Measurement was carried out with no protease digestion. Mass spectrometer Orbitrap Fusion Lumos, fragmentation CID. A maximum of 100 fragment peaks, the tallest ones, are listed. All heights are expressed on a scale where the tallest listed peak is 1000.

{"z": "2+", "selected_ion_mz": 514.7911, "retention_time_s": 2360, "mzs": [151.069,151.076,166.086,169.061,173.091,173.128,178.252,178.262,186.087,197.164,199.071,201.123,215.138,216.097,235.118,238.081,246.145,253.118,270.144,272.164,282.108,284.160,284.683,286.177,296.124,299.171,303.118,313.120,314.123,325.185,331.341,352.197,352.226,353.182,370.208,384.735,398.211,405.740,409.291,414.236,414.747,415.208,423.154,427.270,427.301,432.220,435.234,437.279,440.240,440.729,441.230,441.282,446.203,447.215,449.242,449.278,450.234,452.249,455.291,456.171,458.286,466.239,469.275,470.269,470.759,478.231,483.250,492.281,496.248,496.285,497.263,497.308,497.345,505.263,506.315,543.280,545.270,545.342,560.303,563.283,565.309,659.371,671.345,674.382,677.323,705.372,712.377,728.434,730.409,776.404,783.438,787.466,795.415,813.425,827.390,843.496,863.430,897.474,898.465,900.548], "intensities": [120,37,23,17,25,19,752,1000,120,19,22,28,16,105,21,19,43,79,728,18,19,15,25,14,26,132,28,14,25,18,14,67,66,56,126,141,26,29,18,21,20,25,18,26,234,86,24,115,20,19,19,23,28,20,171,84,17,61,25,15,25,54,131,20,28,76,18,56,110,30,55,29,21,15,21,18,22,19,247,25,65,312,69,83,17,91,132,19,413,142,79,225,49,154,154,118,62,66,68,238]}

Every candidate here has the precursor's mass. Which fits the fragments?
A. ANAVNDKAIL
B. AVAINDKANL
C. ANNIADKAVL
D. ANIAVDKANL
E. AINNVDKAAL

Candidate D, ANIAVDKANL. Totals of matched b and y ions: 4 for A, 6 for B, 4 for C, 12 for D and 4 for E.

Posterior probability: 99%
Fragment assignments:
169.061,b_2-17
186.087,b_2
246.145,y_2
299.171,b_3
352.197,b_4-18
353.182,b_4-17
370.208,b_4
414.236,int. AVDK
440.240,b_9-18^2+
440.729,b_9-17^2+
441.230,b_9-17^2+ isotope
441.282,a_5
449.242,b_9^2+
452.249,b_5-17
469.275,b_5
470.269,y_9-18^2+
470.759,y_9-17^2+
543.280,y_5-17
560.303,y_5
659.371,y_6
730.409,y_7
783.438,b_8
843.496,y_8
897.474,b_9
Probable co-eluting peptide: SQTFVNPHV, 2+, precursor 514.76. Ions: b_2 216.097, y_4 466.239, b_5 563.283, y_5 565.309, b_6 677.323, y_6 712.377, y_7 813.425